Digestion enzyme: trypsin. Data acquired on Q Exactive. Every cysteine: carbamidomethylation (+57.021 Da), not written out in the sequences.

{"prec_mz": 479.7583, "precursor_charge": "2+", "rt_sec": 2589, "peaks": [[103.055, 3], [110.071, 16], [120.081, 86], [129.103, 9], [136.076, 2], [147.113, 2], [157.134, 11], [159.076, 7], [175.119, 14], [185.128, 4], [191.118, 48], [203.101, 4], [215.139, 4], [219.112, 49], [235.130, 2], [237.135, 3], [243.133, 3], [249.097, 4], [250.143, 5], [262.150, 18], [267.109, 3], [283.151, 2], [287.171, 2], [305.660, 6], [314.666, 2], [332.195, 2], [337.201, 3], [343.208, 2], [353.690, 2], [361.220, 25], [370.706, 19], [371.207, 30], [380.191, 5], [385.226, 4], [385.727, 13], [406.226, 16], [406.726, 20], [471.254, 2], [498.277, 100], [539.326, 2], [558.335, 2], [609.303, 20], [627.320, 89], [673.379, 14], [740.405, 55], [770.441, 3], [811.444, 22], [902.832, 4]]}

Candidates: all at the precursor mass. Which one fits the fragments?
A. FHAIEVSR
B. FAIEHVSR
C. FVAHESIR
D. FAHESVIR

B; FAIEHVSR.

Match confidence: 99%
Annotation:
y4: 498.277
y5: 627.320
Imm-F: 120.081
y6: 740.405
b2: 219.112
a2: 191.118
y3: 361.220
y7: 811.444
y6++: 370.706
y2: 262.150
Imm-H: 110.071
y7++: 406.226
y1: 175.119
internal-AI-CO: 157.134
internal-IEH: 380.191
internal-EH-H2O: 249.097
internal-IE-CO: 215.139
internal-AI: 185.128
internal-IE: 243.133
internal-EH: 267.109
internal-HV: 237.135
b3: 332.195
y3-H2O: 343.208